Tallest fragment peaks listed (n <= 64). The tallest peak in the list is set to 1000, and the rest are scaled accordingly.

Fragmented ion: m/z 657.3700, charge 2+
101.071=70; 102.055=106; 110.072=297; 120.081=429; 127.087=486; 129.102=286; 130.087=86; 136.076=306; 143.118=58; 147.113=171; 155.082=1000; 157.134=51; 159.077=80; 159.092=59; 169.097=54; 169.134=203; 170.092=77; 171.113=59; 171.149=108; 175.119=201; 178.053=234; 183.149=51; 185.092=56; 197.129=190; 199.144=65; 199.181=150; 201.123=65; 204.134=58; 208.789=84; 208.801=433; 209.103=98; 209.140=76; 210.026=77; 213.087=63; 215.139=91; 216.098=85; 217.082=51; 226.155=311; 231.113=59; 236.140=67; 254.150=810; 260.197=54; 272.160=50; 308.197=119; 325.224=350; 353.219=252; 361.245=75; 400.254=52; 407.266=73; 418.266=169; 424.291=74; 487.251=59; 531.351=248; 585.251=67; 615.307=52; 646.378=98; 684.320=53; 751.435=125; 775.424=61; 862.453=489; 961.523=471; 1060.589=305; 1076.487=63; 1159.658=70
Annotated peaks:
147.113  y1 +K
260.197  y2 +I
361.245  y3 +T
418.266  y4 +G
531.351  y5 +L
646.378  y6 +D
775.424  y7 +E
862.453  y8 +S
961.523  y9 +V
1060.589  y10 +V
1159.658  y11 +V
155.082  b2 +GP
254.150  b3 +V
353.219  b4 +V
129.102  y1-H2O
130.087  y1-NH3
400.254  y4-H2O
236.140  b3-H2O
127.087  a2
226.155  a3
325.224  a4
143.118  int LG-CO
159.077  int GT
169.134  int PV-CO
171.113  int LG
171.149  int VV-CO
197.129  int PV
199.144  int VV
215.139  int TI
217.082  int SE
272.160  int LGT
102.055  imm E
Proposed peptide: GPVVVSEDLGTIK
Probability correct: 0.99
Explained intensity: 65%; Bonds covered: 11 of 12; Neutral mass: 1312.725 Da

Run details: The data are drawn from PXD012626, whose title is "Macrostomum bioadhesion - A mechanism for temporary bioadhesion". Taxon: Macrostomum lignano. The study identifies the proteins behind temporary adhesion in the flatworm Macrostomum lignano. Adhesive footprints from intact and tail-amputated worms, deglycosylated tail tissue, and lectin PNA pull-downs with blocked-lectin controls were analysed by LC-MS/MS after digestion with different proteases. Sample details: strain: DV1; material: tail tissue; extract: deglycosylated. The proteins had been digested by trypsin. The instrument in this experiment was Q Exactive; ions were fragmented by HCD.